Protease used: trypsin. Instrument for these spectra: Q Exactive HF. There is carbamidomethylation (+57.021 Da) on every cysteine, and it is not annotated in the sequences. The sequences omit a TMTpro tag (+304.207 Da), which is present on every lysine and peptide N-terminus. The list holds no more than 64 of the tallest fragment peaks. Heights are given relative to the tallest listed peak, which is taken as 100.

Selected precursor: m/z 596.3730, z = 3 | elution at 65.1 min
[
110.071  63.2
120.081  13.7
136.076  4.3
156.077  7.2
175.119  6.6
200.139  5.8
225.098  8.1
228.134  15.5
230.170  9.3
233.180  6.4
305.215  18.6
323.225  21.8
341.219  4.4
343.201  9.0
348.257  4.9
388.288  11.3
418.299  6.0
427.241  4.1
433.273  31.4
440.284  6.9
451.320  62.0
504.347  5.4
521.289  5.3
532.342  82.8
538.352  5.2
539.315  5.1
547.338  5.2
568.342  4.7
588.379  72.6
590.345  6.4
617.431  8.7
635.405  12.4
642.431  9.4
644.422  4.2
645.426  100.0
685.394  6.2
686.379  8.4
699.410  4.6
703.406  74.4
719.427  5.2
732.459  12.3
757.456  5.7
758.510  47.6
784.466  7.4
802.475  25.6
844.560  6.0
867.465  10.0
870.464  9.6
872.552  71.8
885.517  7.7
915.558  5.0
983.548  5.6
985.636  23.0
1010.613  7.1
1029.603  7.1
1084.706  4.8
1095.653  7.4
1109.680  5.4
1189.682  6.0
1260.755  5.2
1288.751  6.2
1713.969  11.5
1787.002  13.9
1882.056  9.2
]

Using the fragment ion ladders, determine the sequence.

Precursor at m/z 596.3730 and 3+, hence neutral mass 1786.097 Da.

y ions in order from the C-terminus, measured from water plus a proton (19.018):
y1 451.320: +432.302 = K(+304.21)
y2 588.379: +137.059 = H
y3 703.406: +115.027 = perhaps D
y4 802.475: +99.069 = V
y5 915.558: +113.083 = L/I
y6 1029.603: +114.045 = N
The whole peptide (MH+) lies 757.50 above the last y ion, matching a stretch of undetermined residues

The b series goes from the N-terminus, and its starting value is a proton (1.007):
b1 433.273: +432.266 = Q with the terminal +304.21
b2 532.342: +99.069 = V
b3 645.426: +113.084 = L/I
b4 758.510: +113.084 = L/I
b5 872.552: +114.042 = N
b6 985.636: +113.084 = L/I
b7 1084.706: +99.070 = V
Delta mass, final b ion to full peptide (MH+ minus water): 684.39 = a stretch of undetermined residues

That gives QVLLNLV<115.027>HK; these steps do not settle the rest. I and L are not distinguished.

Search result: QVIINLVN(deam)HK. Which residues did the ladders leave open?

The gap of 115.027 is N(deam), calculated 115.027.
Its calculated mass is 1786.096 Da, and the precursor gives 1786.097.

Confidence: 0.99
Fragment assignments: 451.32 (y_1 +K) | 588.38 (y_2 +H) | 703.41 (y_3 +N(deam)) | 802.48 (y_4 +V) | 915.56 (y_5 +L) | 1029.60 (y_6 +N) | 433.27 (b_1 +Q) | 532.34 (b_2 +V) | 645.43 (b_3 +I) | 758.51 (b_4 +I) | 872.55 (b_5 +N) | 985.64 (b_6 +L) | 1084.71 (b_7 +V) | 685.39 (y_3-H2O) | 686.38 (y_3-NH3) | 784.47 (y_4-H2O) | 504.35 (a_2) | 617.43 (a_3) | 844.56 (a_5) | 200.14 (int IN-CO) | 228.13 (int IN) | 341.22 (int IIN) | 440.28 (int VIIN) | 110.07 (Imm-H) | 305.22 (tag ion)